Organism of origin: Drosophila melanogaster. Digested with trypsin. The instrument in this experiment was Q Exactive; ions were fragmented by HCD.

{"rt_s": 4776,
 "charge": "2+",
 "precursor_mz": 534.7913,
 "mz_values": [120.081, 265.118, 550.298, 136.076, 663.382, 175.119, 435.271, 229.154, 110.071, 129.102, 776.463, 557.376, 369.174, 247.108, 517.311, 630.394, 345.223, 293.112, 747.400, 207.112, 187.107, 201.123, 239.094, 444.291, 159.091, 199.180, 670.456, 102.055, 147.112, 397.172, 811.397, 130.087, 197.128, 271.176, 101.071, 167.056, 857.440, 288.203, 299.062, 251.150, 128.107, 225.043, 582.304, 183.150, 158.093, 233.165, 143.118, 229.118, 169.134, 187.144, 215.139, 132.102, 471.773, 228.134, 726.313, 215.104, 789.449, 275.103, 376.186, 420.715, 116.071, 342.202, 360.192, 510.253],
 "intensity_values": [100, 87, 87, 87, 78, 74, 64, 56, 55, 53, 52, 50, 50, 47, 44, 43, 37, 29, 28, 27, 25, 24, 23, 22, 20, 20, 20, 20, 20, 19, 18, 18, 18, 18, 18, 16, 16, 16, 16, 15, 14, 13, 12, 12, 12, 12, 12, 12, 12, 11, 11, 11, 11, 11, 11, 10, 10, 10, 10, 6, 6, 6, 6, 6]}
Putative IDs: {"EYLLDFLR": "50%", "EYLIDFLR": "50%"}
I/L variants: identical fragment masses.
Identified fragments (best match):
120.081	F immonium
265.118	a_2
550.298	y_4
136.076	Y immonium
663.382	y_5
175.119	y_1
435.271	y_3
776.463	y_6
293.112	b_2
201.123	internal LD-CO
102.055	a_1
271.176	y_2-NH3
288.203	y_2
158.093	y_1-NH3
229.118	internal LD
275.103	b_2-H2O
376.186	internal LDF
342.202	internal LLD